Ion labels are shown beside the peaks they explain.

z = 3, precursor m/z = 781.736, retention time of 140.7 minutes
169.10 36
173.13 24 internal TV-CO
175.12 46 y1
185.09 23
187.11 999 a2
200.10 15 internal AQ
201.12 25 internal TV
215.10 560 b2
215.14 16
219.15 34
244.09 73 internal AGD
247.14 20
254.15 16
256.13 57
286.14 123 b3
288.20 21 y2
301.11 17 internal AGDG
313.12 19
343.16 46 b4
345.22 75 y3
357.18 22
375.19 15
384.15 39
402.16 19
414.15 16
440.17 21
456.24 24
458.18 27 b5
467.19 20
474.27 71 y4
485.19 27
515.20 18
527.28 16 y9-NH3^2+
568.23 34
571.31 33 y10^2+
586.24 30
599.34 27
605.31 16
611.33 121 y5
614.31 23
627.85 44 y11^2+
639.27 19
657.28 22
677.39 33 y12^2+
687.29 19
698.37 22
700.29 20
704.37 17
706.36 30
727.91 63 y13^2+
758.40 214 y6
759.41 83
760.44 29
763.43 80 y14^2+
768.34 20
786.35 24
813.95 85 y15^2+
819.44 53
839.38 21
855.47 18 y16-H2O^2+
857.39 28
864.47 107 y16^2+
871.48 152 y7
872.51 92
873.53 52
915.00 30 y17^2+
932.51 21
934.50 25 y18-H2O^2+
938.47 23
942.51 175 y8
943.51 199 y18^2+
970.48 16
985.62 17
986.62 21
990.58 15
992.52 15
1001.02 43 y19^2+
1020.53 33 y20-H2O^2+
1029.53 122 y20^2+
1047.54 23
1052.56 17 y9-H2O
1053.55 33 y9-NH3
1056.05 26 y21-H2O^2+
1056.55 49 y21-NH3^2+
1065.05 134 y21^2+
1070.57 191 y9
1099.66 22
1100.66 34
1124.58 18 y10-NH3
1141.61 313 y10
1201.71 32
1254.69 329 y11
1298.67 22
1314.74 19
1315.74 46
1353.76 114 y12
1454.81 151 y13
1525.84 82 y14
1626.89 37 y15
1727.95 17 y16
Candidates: {"DVAGDGTTTATVLAQAIFHEGLR": 0.99}
PTMs: none; Molecular formula: C101H163N29O35; Calculated mass: 2342.1866 Da; Explained intensity: 78%; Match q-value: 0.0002; Source protein: Chaperonin GroEL (groEL, O67943); Species: Aquifex aeolicus; Measured neutral mass: 2342.186 Da; Residues the ladder does not order: D1-V2

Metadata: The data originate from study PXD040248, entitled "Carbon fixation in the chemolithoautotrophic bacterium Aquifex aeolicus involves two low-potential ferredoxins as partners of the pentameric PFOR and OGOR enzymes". The sample was obtained from Aquifex aeolicus. Experimental condition: strain: VF5; material: cells; medium: SME mineral medium with thiosulfate under H2/CO2; time: late exponential phase; extract: total protein extract (5% SDS), S-Trap digestion. The peptides result from digestion with trypsin. Fragmentation: HCD; instrument: Q Exactive.